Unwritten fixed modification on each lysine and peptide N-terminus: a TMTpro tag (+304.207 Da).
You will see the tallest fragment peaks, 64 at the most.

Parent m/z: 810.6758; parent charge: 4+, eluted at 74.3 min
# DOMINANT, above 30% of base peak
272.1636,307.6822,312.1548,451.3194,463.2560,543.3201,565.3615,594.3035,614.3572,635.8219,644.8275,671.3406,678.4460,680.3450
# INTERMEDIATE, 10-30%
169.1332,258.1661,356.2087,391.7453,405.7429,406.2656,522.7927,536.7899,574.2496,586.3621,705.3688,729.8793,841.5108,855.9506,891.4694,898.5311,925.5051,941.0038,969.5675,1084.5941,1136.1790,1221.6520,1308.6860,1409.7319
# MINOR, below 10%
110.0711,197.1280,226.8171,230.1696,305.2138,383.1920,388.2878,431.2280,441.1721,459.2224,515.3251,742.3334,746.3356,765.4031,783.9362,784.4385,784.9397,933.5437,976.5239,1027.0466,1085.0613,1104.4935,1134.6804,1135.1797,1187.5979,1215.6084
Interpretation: THAPVDFDTAVASTITSHDAGYINK, firm
Modified residues: only the fixed ones
Elemental formula: C131[13C]14H225N33[15N]4O46
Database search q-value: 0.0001
Order taken from the database: S13-I15
Peak assignments:
- 451.3194: y1
- 565.3615: y2
- 678.4460: y3
- 841.5108: y4
- 898.5311: y5
- 969.5675: y6
- 1084.5941: y7
- 1221.6520: y8
- 1308.6860: y9
- 1409.7319: y10
- 705.3688: y10++
- 855.9506: y13++
- 891.4694: y14++
- 941.0038: y15++
- 976.5239: y16++
- 1027.0466: y17++
- 1215.6084: y20++
- 406.2656: b1
- 543.3201: b2
- 272.1636: b2++
- 614.3572: b3
- 307.6822: b3++
- 356.2087: b4++
- 405.7429: b5++
- 925.5051: b6
- 463.2560: b6++
- 536.7899: b7++
- 1187.5979: b8
- 594.3035: b8++
- 644.8275: b9++
- 680.3450: b10++
- 729.8793: b11++
- 765.4031: b12++
- 635.8219: b9-H2O++
- 671.3406: b10-H2O++
- 515.3251: a2
- 586.3621: a3
- 169.1332: int PV-CO
- 197.1280: int PV
- 312.1548: int PVD
- 383.1920: int APVD
- 441.1721: int TSHD
- 459.2224: int PVDF
- 574.2496: int PVDFD
- 110.0711: Imm-H
- 305.2138: intact tag

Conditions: enzyme=trypsin. Measured on Orbitrap Fusion Lumos.